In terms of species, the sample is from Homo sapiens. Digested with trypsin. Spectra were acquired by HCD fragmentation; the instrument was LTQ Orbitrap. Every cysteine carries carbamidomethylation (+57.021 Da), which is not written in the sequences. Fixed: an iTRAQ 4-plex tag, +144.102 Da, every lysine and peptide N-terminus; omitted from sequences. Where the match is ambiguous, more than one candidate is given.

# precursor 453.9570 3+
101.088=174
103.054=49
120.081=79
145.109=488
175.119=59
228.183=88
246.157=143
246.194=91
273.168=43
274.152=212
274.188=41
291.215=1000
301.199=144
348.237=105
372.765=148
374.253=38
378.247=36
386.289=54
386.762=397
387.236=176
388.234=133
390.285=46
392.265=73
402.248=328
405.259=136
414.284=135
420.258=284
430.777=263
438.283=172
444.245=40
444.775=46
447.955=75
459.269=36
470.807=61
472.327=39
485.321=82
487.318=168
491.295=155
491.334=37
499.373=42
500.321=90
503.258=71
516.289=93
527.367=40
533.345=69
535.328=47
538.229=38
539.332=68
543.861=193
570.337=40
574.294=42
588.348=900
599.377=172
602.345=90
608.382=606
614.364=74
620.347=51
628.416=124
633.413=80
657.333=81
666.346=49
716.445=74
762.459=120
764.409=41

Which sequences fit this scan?
EIIKPAEK
Reliability: 0.99

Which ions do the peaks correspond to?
[(145.109, "cleaved tag"), (246.157, "a(1)"), (274.152, "b(1)"), (274.188, "y(1)-NH3"), (291.215, "y(1)"), (378.247, "b(4)-NH3++"), (386.289, "int IK"), (386.762, "b(4)++"), (387.236, "b(2)"), (402.248, "y(2)-H2O"), (420.258, "y(2)"), (430.777, "y(5)++"), (447.955, "p-H2O+++"), (470.807, "b(6)++"), (472.327, "a(3)"), (487.318, "y(6)++"), (491.295, "y(3)"), (499.373, "int IIK"), (500.321, "b(3)"), (535.328, "b(7)++"), (543.861, "y(7)++"), (570.337, "y(4)-H2O"), (588.348, "y(4)")]